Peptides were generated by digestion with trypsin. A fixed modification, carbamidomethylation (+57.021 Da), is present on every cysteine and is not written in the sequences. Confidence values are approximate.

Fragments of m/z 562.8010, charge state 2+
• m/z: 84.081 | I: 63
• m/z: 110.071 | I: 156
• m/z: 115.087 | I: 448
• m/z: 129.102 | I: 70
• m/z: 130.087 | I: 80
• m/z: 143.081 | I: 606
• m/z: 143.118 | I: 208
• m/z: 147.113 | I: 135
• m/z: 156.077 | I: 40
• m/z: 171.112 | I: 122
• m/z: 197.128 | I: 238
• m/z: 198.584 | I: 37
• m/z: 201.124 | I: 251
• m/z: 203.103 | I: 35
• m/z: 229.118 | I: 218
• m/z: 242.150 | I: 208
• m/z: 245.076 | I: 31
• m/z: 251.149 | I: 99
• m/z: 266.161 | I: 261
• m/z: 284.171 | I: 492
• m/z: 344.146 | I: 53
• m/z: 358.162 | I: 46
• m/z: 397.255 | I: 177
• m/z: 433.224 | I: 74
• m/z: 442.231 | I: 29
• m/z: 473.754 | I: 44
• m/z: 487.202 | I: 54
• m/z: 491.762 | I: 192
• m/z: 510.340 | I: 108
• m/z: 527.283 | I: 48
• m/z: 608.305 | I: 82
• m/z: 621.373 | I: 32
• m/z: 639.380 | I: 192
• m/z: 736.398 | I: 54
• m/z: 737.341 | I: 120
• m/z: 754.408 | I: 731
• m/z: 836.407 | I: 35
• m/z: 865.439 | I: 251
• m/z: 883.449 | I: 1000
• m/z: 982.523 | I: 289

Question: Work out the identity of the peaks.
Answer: 147.113 -> y1+ +K, 284.171 -> y2+ +H, 397.255 -> y3+ +L, 510.340 -> y4+ +L, 639.380 -> y5+ +E, 754.408 -> y6+ +D, 883.449 -> y7+ +E, 442.231 -> y7++, 982.523 -> y8+ +V, 491.762 -> y8++, 527.283 -> y9++ +A, 143.081 -> b2+ +AA, 242.150 -> b3+ +V, 129.102 -> y1-H2O+, 130.087 -> y1-NH3+, 266.161 -> y2-H2O+, 621.373 -> y5-H2O+, 736.398 -> y6-H2O+, 865.439 -> y7-H2O+, 433.224 -> y7-H2O++, 115.087 -> a2+, 143.118 -> internal AV-CO, 171.112 -> internal AV, 201.124 -> internal VE-CO, 229.118 -> internal VE, 245.076 -> internal ED, 251.149 -> internal LH, 344.146 -> internal VED, 358.162 -> internal DEL, 487.202 -> internal EDEL, 84.081 -> Imm-K-NH3, 110.071 -> Imm-H

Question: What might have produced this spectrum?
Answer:
#1 AAVEDELLHK: confident, 99%

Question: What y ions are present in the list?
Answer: y1, y2, y3, y4, y5, y6, y7, y8 and y9.

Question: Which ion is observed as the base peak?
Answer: m/z 883.449 = y7+; the last 7 residues (EDELLHK), charge 1+.

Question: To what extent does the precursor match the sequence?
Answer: The computed m/z is 562.8009; the error is therefore +0.1 ppm.